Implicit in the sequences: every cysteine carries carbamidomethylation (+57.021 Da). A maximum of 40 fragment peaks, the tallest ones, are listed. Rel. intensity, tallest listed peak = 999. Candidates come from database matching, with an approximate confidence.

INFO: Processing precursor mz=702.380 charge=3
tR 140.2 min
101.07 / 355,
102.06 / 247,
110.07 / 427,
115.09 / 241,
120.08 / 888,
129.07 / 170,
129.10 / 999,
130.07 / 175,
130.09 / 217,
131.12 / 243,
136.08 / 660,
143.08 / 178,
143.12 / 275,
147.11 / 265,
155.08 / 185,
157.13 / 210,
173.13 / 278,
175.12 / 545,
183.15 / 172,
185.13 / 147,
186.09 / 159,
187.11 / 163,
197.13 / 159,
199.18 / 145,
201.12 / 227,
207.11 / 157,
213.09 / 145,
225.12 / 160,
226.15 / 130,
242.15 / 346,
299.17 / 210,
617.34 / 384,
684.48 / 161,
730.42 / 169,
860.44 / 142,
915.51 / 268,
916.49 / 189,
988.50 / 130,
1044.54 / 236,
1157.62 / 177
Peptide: AALQGQLQHLEGQLGSLQGR with an M+1 precursor [highly likely]
Monoisotopic mass: 2103.1185 Da; Backbone bonds with an ion: 7 of 19; Protein match: Coiled-coil domain-containing protein 88B (CCDC88B, A6NC98); Residues: 995-1014; Organism: Homo sapiens; Measured neutral mass: 2104.118 Da (M+1 peak); Order not shown by the fragments: L3-H9, G12-Q13, G15-G19
Interpreted peaks: y1+ (175.12), immonium H (110.07), y6+ (617.34), immonium Q (101.07), y9+ (915.51), immonium E (102.06), a2+ (115.09), y10+ (1044.54), LQG internal (299.17), b2+ (143.08), y11+ (1157.62), y7+ (730.42)

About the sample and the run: Taxon: Homo sapiens. The sample: material: peripheral blood mononuclear cells; treatment: untreated control; extract: nuclear proteins; method: Q Exactive LC-MS/MS. Protein digestion was performed with trypsin. Fragmentation was done with HCD.